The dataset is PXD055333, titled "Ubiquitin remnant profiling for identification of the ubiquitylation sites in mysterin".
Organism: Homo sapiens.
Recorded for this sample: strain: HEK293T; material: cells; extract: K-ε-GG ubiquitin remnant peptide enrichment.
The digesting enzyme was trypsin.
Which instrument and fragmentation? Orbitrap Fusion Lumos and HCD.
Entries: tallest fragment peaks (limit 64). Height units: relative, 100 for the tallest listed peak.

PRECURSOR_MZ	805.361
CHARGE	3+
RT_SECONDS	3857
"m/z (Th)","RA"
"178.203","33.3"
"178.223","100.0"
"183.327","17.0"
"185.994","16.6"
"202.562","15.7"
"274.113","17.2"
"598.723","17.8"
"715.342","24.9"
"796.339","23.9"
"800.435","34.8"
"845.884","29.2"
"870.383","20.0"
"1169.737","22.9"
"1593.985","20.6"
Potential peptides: {"(pyro)-QC(cam)PLK(gg)VSYGIGDEEHDQEGR": "tentative"}
Precursor neutral mass: 2413.061 Da
Marked peaks: 796.34 = y14^2+, 845.88 = y15^2+, 870.38 = y7